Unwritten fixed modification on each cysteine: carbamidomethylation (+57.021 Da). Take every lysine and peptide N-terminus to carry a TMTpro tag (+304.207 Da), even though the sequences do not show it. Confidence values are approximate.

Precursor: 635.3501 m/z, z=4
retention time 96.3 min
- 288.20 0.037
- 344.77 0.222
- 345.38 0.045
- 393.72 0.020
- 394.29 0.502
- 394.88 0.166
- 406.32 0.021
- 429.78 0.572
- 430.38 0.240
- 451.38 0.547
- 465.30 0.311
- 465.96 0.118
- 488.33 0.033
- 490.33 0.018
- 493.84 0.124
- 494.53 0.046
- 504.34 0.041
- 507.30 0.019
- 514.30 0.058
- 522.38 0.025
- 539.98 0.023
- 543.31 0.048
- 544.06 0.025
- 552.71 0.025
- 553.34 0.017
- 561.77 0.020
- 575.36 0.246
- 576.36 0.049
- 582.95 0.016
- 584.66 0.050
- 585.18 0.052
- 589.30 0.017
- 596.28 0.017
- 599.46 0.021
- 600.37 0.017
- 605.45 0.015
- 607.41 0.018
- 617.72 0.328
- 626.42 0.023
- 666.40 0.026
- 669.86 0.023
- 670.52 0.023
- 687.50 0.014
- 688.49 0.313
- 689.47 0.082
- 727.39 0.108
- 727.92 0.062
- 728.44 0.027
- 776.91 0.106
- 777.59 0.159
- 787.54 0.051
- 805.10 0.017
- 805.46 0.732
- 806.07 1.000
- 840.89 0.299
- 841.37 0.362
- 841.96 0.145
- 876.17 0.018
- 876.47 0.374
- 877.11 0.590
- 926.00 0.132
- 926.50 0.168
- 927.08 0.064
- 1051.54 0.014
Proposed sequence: AQALVAAGVDFIVVDTAHGHSR
Confidence in the match: 99%
Other candidates: -
Modifications: only the fixed ones | Calculated mass: 2537.3675 Da | Cleavages seen: 10 of 21 | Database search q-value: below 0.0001 | Taxon: Streptomyces formicae | Observed mass: 2537.371 Da | Residues whose order the peaks leave open: A1-Q2, F11-I12, V13-R22
Fragment assignments: b4 2+ 344.77 | b5 2+ 394.29 | b6 2+ 429.78 | b7 2+ 465.30 | b8 2+ 493.84 | b2 504.34 | y10 2+ 539.98 | b3 575.36 | y18 3+ 617.72 | y12 2+ 669.86 | b4 688.49 | b4 isotope 689.47 | y13 2+ 727.39 | y14 2+ 776.91 | b5 787.54 | y15 2+ 805.46 | y16 2+ 841.37 | y17 2+ 876.47 | y18 2+ 926.00

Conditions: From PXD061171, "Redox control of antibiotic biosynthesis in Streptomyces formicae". The sample was obtained from Streptomyces formicae. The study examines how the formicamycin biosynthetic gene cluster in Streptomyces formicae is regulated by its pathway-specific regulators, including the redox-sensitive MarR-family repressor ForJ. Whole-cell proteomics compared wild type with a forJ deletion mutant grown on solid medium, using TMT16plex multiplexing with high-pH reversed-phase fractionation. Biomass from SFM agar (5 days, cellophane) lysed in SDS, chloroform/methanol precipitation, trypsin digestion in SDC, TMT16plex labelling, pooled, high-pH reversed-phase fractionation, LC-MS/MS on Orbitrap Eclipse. The sample: material: whole-cell biomass; medium: SFM agar; time: 5 days growth. Enzymatic digestion was performed using trypsin. Mass spectrometer Orbitrap Eclipse, fragmentation CID. The fragment scans are low resolution (about ±0.5 m/z).